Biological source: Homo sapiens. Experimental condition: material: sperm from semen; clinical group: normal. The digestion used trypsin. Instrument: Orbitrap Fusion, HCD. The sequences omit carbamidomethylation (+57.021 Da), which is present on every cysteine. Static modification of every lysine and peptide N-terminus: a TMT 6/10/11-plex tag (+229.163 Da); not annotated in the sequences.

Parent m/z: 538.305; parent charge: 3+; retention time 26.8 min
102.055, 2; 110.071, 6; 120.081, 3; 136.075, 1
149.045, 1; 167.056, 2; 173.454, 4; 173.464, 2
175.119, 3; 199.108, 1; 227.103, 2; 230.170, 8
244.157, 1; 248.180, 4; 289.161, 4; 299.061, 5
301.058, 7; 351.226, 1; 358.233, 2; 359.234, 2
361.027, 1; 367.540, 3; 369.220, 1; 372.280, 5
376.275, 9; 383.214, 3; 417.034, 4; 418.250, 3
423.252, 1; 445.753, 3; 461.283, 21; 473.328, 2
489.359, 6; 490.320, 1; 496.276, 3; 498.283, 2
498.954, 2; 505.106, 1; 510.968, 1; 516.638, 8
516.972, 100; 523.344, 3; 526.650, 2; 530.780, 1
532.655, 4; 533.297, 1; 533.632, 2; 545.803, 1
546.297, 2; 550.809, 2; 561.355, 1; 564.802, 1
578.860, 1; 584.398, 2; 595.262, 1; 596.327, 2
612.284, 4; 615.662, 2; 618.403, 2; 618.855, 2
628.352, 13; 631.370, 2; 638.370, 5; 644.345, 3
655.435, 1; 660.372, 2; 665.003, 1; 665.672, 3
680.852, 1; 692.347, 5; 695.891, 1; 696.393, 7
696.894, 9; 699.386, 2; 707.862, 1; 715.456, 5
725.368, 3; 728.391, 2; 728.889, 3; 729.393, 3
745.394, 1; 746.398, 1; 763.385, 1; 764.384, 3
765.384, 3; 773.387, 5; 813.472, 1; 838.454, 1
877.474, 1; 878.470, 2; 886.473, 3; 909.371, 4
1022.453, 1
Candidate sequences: unassigned